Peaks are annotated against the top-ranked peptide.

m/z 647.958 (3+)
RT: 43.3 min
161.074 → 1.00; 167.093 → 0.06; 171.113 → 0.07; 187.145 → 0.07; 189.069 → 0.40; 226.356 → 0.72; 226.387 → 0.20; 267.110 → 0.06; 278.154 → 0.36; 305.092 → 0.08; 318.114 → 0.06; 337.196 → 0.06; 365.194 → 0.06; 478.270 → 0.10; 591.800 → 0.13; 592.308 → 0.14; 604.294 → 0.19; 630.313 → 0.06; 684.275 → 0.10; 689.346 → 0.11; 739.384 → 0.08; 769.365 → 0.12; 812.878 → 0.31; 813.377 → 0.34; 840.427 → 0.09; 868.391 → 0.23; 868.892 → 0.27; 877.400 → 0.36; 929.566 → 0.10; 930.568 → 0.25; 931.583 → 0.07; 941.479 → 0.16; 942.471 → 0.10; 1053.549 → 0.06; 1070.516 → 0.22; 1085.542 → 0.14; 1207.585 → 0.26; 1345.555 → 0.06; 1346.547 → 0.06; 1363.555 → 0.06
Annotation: 278.154 is y2 +MK, 478.270 is y4 +SI, 592.308 is y5 +N, 739.384 is y6 +F, 840.427 is y7 +T, 941.479 is y8 +T, 1070.516 is y9 +E, 1207.585 is y10 +H, 604.294 is y10²⁺, 689.346 is y12²⁺ +GI, 769.365 is y13²⁺ +C(cam), 812.878 is y14²⁺ +S, 877.400 is y15²⁺ +E, 189.069 is b2 +GM, 318.114 is b3 +E, 868.391 is y15-H2O²⁺, 868.892 is y15-NH3²⁺, 161.074 is a2, 171.113 is int(GI), 267.110 is int(HE), 305.092 is int(SC(cam)G), 813.377 is y14²⁺ M+1
Best hit: GMESC(cam)GIHETTFNSIMK
Estimated probability: 0.99
Mods: carbamidomethylation on C5; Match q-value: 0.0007; Precursor neutral mass: 1940.852 Da

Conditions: The sample originates from Homo sapiens. Experimental condition: strain: MCF7; material: cells; extract: pan-14-3-3 immunoprecipitation. Proteolysis: trypsin. Acquisition: HCD on Orbitrap Exploris 480.